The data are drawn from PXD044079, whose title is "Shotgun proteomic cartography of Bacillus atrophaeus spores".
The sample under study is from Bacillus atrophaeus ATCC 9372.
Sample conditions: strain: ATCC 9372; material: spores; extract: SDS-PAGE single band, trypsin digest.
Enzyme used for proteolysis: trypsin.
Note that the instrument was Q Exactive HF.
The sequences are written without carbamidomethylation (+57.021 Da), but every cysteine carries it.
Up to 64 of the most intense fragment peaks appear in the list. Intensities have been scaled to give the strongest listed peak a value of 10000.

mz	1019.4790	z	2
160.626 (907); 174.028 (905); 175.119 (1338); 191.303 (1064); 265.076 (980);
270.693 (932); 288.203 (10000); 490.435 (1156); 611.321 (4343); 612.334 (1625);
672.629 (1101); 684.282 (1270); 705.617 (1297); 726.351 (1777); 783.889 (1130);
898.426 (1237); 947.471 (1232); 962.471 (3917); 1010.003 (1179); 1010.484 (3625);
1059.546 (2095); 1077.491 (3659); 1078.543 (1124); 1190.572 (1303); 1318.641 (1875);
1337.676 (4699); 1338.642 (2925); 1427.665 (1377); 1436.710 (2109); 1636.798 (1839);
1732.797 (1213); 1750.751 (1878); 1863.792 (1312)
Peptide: ENSAAEVFIDHVDHADIR
Conf.: 0.90
Calculated mass: 2036.9552 Da
Precursor mass error: -5.8 ppm
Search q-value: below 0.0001
Protein match: Oxidoreductase associated to oxygen stress (BATR1942_02110, A0ABN3Z628)
Taxon: Bacillus atrophaeus
Measured neutral mass: 2036.943 Da
Order taken from the database: E1-A4, A5-E6, H11-V12, H14-D16
Peak assignments:
y1: 175.119
y2: 288.203
y5: 611.321
y6: 726.351
y8: 962.471
y9: 1077.491
y10: 1190.572
y11: 1337.676
y12: 1436.710
y14: 1636.798
b13: 1427.665
b16: 1750.751
b7-NH3: 684.282
parent-H2O 2+: 1010.484